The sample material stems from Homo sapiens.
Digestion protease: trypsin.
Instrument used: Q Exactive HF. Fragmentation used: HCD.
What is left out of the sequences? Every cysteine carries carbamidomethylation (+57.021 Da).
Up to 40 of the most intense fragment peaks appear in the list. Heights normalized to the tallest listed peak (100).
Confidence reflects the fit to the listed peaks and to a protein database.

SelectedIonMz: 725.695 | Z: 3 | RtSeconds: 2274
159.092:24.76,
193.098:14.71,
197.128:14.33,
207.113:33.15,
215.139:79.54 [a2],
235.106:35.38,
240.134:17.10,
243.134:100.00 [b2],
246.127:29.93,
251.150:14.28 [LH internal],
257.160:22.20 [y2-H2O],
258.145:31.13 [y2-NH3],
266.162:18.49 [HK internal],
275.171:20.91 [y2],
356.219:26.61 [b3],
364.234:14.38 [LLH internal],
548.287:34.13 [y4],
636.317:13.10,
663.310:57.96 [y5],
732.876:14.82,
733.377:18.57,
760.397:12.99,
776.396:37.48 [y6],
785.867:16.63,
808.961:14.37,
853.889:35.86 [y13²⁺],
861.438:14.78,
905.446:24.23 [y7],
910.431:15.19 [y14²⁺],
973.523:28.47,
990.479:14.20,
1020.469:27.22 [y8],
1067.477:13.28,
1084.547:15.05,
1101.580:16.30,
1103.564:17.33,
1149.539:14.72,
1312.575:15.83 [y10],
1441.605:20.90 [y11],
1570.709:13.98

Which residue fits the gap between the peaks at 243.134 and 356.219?
Subtraction gives 113.085, which matches the residue mass of leucine or isoleucine (L/I) (113.084).

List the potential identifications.
1. LELLHKEYEDEIDCLQK	very strong

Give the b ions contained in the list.
b2 and b3.

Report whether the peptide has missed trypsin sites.
The sequence shows 1: after K6.